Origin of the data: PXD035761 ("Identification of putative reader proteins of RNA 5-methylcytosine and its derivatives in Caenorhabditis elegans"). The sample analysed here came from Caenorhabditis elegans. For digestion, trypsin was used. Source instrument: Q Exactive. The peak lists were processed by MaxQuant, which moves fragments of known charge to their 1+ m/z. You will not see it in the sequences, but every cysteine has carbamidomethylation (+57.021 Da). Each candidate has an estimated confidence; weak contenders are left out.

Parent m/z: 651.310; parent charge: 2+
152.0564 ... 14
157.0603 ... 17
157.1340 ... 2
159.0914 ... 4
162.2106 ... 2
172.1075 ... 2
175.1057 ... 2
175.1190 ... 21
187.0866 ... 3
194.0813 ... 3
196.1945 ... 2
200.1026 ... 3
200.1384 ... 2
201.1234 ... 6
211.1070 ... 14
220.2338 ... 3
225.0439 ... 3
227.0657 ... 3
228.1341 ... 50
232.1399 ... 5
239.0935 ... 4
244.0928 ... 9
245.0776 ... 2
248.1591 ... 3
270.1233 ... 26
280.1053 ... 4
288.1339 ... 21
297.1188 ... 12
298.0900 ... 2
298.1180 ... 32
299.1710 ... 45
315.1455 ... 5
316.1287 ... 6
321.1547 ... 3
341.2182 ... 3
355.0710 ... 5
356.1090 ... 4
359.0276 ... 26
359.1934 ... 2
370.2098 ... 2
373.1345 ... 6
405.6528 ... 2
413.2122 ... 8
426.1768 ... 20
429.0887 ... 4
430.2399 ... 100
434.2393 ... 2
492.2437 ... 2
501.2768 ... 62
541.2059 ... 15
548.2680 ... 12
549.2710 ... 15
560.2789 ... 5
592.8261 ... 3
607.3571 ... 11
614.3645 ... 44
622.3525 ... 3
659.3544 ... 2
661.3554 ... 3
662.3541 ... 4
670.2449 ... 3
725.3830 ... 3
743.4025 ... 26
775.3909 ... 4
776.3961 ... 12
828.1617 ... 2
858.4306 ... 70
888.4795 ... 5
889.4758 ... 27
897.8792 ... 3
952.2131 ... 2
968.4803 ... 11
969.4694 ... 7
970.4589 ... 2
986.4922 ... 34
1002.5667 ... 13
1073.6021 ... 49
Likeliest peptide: EWQDELAPTGR (very strong, 99%)
Elemental formula: C56H84N16O20; Bond coverage: 8 of 10; From protein: 2O16 (2O16, G5EC67); Residues: 181-191; Neutral mass: 1300.605 Da; Order taken from the database: E1-W2, P8-T9
Fragment annotation:
ion	m/z
imm W	159.0914
y1	175.1190
int DE-H2O	227.0657
y2	232.1399
int QD	244.0928
int DE	245.0776
a2	288.1339
b2-H2O	298.1180
y6-NH3 2+	299.1710
int WQ	315.1455
b2	316.1287
int QDE	373.1345
y4-NH3	413.2122
b3-H2O	426.1768
y4	430.2399
y5	501.2768
b4-H2O	541.2059
y6	614.3645
b5-H2O	670.2449
y7	743.4025
y8	858.4306
y9-H2O	968.4803
y9-NH3	969.4694
y9	986.4922